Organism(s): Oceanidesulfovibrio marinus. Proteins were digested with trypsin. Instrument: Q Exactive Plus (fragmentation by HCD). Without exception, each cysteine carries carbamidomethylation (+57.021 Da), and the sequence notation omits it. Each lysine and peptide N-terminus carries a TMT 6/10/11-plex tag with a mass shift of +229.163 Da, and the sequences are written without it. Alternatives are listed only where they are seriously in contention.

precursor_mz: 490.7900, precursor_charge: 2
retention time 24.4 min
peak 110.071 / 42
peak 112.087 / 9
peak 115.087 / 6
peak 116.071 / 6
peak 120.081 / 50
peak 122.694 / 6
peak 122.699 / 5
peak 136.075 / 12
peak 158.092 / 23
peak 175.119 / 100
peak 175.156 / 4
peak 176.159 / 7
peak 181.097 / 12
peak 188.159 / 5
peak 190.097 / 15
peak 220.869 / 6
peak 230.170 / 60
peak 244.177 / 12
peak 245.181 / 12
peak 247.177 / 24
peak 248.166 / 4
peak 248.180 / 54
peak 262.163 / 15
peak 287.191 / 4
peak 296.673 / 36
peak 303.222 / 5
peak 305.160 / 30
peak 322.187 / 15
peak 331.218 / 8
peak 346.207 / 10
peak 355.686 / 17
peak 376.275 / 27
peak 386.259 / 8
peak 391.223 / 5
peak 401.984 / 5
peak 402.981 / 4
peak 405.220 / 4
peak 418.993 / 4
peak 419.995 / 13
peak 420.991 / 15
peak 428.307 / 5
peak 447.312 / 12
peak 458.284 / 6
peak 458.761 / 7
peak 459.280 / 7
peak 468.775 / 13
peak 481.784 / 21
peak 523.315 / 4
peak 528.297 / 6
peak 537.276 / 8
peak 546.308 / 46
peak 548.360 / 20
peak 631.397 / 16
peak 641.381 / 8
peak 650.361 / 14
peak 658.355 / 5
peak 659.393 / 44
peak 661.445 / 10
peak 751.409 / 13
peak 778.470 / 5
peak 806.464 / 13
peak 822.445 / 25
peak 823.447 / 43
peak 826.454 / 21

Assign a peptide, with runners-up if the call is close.
TGASIFR (0.95)

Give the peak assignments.
y1 = 175.119; y2 = 322.187; y6 = 650.361; b1 = 331.218; b3 = 459.280; b4 = 546.308; b5 = 659.393; b6 = 806.464; y1-NH3 = 158.092; y2-NH3 = 305.160; b4-H2O = 528.297; b5-H2O = 641.381; a1 = 303.222; a5 = 631.397; a6 = 778.470; precursor-H2O 2+ = 481.784; immonium R-NH3 = 112.087; immonium F = 120.081; tag ion = 230.170